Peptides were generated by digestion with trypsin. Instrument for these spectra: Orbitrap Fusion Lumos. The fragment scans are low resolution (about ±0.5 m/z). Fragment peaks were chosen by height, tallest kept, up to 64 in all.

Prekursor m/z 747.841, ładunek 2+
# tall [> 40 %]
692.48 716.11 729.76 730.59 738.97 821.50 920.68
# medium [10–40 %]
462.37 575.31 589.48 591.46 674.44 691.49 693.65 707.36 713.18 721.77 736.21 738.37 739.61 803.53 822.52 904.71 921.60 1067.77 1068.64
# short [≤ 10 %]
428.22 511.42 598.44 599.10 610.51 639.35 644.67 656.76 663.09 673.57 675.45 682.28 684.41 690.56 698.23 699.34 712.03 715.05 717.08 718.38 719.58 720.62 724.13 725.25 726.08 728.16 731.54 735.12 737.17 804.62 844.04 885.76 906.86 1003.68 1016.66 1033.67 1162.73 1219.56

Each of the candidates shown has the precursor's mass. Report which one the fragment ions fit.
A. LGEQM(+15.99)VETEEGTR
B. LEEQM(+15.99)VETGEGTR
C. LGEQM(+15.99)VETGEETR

Candidate A.

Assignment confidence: 99%
Peak identities: 428.22 -> b4; 462.37 -> y4; 575.31 -> b5; 591.46 -> y5; 598.44 -> y10++; 663.09 -> y11++; 674.44 -> b6; 691.49 -> y12++; 692.48 -> y6; 693.65 -> y6 isotope; 738.97 -> p-H2O++; 803.53 -> b7; 804.62 -> b7 isotope; 821.50 -> y7; 822.52 -> y7 isotope; 904.71 -> b8; 920.68 -> y8; 921.60 -> y8 isotope; 1016.66 -> b9-NH3; 1033.67 -> b9; 1162.73 -> b10; 1219.56 -> b11